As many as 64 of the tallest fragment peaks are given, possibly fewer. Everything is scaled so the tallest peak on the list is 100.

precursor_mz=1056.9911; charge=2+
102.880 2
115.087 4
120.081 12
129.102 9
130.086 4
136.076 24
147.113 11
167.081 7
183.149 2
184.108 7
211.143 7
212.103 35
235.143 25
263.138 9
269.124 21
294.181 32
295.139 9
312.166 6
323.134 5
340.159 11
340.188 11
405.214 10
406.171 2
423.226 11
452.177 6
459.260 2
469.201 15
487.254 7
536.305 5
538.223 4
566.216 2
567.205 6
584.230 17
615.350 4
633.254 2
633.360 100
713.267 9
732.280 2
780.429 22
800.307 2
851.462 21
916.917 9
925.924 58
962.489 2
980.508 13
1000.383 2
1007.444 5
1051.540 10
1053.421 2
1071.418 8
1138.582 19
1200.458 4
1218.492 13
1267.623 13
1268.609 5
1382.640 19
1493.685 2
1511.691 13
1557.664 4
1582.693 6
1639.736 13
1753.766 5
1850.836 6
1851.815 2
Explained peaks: 147.113 is y1, 294.181 is y2, 423.226 is y3, 536.305 is y4, 633.360 is y5, 780.429 is y6, 851.462 is y7, 980.508 is y8, 1051.540 is y9, 1138.582 is y10, 1267.623 is y11, 1382.640 is y12, 1511.691 is y13, 1639.736 is y15, 1753.766 is y16, 1850.836 is y17, 925.924 is y17^2, 1007.444 is y18^2, 263.138 is b2, 129.102 is y1-H2O, 130.086 is y1-NH3, 405.214 is y3-H2O, 615.350 is y5-H2O, 962.489 is y8-H2O, 1493.685 is y13-H2O, 916.917 is y17-H2O^2, 235.143 is a2, 183.149 is int. PL-CO, 184.108 is int. PN-CO, 211.143 is int. PL, 212.103 is int. PN, 269.124 is int. PNG, 340.159 is int. PNGA, 340.188 is int. PLE, 469.201 is int. PNGAE, 487.254 is int. FPLE, 584.230 is int. PNGAED, 120.081 is imm(F), 136.076 is imm(Y)
Likeliest peptide: VYPNGAEDESAEAFPLEFK
Estimated confidence: 99%
Theoretical neutral mass: 2111.9688 Da
Bonds covered: 17 of 18
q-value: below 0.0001
From protein: Pro-opiomelanocortin (POMC, P01189)
Protein positions: 159-177
Taxon: Homo sapiens
Measured neutral mass: 2111.968 Da
Order taken from the database: G5-A6

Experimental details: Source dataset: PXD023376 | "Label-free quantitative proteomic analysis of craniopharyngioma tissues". Organism(s): Homo sapiens. Conditions of this sample: material: tumor tissue; clinical group: adamantinomatous craniopharyngioma. Protein cleavage by trypsin. Spectra from Q Exactive Plus, fragmentation method HCD.